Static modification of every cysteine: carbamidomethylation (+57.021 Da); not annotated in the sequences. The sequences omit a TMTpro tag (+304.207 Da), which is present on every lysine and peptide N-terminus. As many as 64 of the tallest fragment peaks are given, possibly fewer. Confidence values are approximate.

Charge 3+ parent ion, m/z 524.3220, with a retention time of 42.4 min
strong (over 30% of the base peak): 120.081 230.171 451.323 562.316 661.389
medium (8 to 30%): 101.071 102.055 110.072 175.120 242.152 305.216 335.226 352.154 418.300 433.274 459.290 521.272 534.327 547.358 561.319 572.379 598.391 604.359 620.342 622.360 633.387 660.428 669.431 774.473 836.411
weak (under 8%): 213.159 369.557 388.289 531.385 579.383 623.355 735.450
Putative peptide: QEVLQAFK - near certain, 99%
Elemental formula: C60[13C]14H121N13[15N]4O19
Calculated monoisotopic mass: 1569.9376 Da
Precursor error: +4.2 ppm
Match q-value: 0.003
Source protein: Inositol 1,4,5-trisphosphate-gated calcium channel ITPR1 (Itpr1, P11881)
Organism: Mus musculus
Neutral mass: 1569.944 Da
Residues whose order the peaks leave open: none
Fragment assignments: 101.071: immonium Q | 102.055: immonium E | 120.081: immonium F | 213.159: internal VL | 242.152: internal LQ | 305.216: tag ion | 433.274: b1 | 451.323: y1 | 534.327: a2 | 562.316: b2 | 598.391: y2 | 633.387: a3 | 661.389: b3 | 669.431: y3 | 774.473: b4

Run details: Species: Mus musculus. Sample details: material: medial prefrontal cortex. Digestion enzyme: trypsin. Source instrument: Orbitrap Fusion Lumos.